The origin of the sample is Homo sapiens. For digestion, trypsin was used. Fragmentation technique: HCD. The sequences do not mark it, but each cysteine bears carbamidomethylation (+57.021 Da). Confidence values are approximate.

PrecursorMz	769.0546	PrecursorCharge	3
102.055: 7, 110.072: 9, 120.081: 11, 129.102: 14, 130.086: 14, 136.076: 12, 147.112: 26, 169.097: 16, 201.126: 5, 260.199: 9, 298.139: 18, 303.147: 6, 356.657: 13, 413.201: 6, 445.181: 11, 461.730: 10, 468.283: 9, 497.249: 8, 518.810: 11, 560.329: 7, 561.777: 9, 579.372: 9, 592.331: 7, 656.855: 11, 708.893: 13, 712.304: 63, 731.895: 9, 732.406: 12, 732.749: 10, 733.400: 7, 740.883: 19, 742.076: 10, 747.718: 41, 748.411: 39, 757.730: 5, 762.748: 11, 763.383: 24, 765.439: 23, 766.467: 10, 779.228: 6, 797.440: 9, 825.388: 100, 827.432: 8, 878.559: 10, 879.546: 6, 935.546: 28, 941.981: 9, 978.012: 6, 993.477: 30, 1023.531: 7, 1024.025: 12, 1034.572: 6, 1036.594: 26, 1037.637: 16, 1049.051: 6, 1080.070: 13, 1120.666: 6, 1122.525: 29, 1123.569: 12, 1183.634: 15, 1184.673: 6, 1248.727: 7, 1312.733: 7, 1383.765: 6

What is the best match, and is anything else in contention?
YRNYDIPAEM[+15.9949]TGLWRYLK - confident, 99%

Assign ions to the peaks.
825.388 b6 | 712.304 b5 | 747.718 parent-CH4SO³⁺ | 748.411 y5-NH3 | 993.477 b8 | 1122.525 b9 | 935.546 y7 | 1036.594 y8 | 147.112 y1 | 763.383 parent-NH3³⁺ | 765.439 y5 | 740.883 y12²⁺ | 298.139 int(PAE) | 169.097 int(PA) | 1183.634 y9 | 129.102 y1-H2O | 130.086 y1-NH3 | 356.657 b5²⁺ | 136.076 Y immonium | 518.810 y8²⁺ | 461.730 b7²⁺ | 797.440 y13²⁺ | 260.199 y2 | 579.372 y4 | 468.283 y7²⁺ | 497.249 b8²⁺ | 102.055 E immonium | 413.201 b6²⁺ | 303.147 b2-NH3

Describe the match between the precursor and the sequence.
The deviation from the calculated m/z of 769.0527 is +2.5 ppm.

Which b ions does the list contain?
b5, b6, b7, b8 and b9.